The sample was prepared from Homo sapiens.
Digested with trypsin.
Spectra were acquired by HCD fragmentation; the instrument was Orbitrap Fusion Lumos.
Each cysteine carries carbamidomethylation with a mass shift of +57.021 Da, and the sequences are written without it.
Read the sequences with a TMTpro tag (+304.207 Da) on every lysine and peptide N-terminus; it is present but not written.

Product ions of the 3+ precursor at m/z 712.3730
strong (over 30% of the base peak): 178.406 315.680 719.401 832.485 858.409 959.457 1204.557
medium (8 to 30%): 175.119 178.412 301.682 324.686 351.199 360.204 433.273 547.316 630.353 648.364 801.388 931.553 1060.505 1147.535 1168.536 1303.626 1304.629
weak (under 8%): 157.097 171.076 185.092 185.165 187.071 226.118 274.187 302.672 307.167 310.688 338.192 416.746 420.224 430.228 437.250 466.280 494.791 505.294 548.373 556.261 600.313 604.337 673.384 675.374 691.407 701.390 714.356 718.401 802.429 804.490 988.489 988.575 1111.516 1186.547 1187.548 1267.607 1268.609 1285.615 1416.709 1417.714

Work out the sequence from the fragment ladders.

The neutral mass is 2134.097 Da for the 3+ precursor at m/z 712.3730.

Start at 19.018 (water plus a proton) and follow the y series from the C-terminus:
y1 175.119: +156.101 = R
y2 274.187: +99.068 = V
y3 437.250: +163.063 = Y
y4 600.313: +163.063 = Y
y5 714.356: +114.043 = N
y6 801.388: +87.032 = S
y7 858.409: +57.021 = G
y8 959.457: +101.048 = T
y9 1060.505: +101.048 = T
y10 1147.535: +87.030 = S
y11 1204.557: +57.022 = G
y12 1303.626: +99.069 = V
y13 1416.709: +113.083 = L/I
Subtract the last y ion from the whole peptide (MH+): 718.40 = an unassigned stretch

From a start of one proton (1.007), the b ions read from the N-terminal end:
b1 433.273: +432.266 = Q with the terminal +304.21
b2 547.316: +114.043 = N
b3 648.364: +101.048 = T
b4 719.401: +71.037 = A
b5 832.485: +113.084 = L/I
b6 931.553: +99.068 = V
b7 988.575: +57.022 = G

Spectrum assigned to QNTAIVGSTTGSNYYVR (calc. 2134.098 Da). The mass differences alone cannot distinguish L from I.

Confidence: 99%
Identified fragments: 157.097 = int. VG | 175.119 = y1 | 274.187 = y2 | 420.224 = y3-17 | 433.273 = b1 | 437.250 = y3 | 547.316 = b2 | 600.313 = y4 | 630.353 = b3-18 | 648.364 = b3 | 691.407 = a4 | 701.390 = b4-18 | 714.356 = y5 | 719.401 = b4 | 801.388 = y6 | 804.490 = a5 | 832.485 = b5 | 858.409 = y7 | 931.553 = b6 | 959.457 = y8 | 988.575 = b7 | 1060.505 = y9 | 1147.535 = y10 | 1186.547 = y11-18 | 1187.548 = y11-18 M+1 | 1204.557 = y11 | 1285.615 = y12-18 | 1303.626 = y12 | 1304.629 = y12 M+1 | 1416.709 = y13 | 1417.714 = y13 M+1